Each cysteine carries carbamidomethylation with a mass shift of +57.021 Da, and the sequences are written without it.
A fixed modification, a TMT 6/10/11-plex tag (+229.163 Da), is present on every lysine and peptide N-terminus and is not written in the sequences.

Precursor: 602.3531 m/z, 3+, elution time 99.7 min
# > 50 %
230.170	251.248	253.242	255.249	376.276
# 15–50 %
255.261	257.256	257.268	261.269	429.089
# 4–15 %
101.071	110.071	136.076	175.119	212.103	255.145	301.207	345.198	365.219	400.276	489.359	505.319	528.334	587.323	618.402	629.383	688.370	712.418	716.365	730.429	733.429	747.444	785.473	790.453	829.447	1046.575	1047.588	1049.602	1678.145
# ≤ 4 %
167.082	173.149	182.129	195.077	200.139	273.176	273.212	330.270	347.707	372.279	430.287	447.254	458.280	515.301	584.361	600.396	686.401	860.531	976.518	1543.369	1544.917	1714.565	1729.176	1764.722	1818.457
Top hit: AVQTTLQTDEIK [very strong]
Mods: only the fixed ones
Elemental formula: C73[13C]8H139N17[15N]2O26
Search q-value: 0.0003
Annotation: 101.071: Q immonium, 230.170: cleaved tag, 273.212: a1, 301.207: b1, 372.279: a2, 376.276: y1, 400.276: b2, 489.359: y2, 528.334: b3, 600.396: y3-H2O, 618.402: y3, 629.383: b4, 712.418: b5-H2O, 730.429: b5, 733.429: y4

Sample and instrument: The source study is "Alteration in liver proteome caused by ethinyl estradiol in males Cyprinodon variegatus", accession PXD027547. Sample species: Cyprinodon variegatus. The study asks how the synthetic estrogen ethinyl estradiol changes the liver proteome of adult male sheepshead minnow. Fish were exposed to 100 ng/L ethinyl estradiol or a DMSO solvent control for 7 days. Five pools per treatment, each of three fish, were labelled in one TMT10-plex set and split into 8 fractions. Sample details: run type: fraction series; material: liver; sex: male; TMT mix: 5 ethinyl estradiol 100 ng/L pools and 5 solvent control (DMSO) pools; time: 7 days exposure. For digestion, trypsin was used. Measurements were performed with LTQ Orbitrap Elite as the instrument.